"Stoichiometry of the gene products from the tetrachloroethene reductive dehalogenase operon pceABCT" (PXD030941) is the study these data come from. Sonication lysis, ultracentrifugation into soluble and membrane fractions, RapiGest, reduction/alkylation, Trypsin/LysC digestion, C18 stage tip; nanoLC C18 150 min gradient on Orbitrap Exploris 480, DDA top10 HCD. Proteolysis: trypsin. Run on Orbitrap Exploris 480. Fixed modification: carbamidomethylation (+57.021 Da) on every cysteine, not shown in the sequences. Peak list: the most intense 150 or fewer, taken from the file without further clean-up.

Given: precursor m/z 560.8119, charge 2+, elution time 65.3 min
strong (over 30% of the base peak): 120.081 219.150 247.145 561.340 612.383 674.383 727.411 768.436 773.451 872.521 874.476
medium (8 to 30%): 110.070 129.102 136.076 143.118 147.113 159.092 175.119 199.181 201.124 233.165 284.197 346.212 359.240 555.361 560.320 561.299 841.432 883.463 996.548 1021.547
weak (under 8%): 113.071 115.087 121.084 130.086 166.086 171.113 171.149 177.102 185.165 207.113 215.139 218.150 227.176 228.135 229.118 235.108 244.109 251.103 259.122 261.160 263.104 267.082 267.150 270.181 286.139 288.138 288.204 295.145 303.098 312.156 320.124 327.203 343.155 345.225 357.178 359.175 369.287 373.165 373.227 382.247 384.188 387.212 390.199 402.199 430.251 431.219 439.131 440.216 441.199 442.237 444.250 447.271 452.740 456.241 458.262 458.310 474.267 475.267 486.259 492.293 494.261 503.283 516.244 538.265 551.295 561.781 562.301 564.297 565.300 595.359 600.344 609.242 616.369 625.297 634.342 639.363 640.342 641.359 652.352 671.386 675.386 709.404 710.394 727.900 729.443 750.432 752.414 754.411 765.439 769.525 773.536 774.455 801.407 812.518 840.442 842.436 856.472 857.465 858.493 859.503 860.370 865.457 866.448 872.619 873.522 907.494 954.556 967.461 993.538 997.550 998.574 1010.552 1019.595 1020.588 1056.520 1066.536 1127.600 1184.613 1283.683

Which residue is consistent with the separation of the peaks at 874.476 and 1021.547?
The distance between the peaks is 147.071, which fits the residue mass of phenylalanine (F), 147.068.

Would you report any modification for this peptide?
None.

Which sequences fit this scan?
VFFDGPGLIR (prob. 0.99)

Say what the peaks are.
immonium F 120.081
immonium F isotope 121.084
GL-CO internal 143.118
GL internal 171.113
y1 175.119
LI-CO internal 199.181
a2 219.150
LI internal 227.176
FD-CO internal 235.108
b2 247.145
FD internal 263.104
FF-CO internal 267.150
GLI internal 284.197
y2 288.204
FF internal 295.145
FDG internal 320.124
y4 458.310
y5 555.361
y6-NH3 595.359
y6 612.383
y7-H2O 709.404
y7 727.411
y8-H2O 856.472
y8 874.476
y9 1021.547
Probably mixed in: VFVVISDALR (2+, m/z 559.83): b3 346.212, y3 359.240, y4 474.267, y5 561.299, y6 674.383, y7 773.451, y8 872.521, y9 1019.595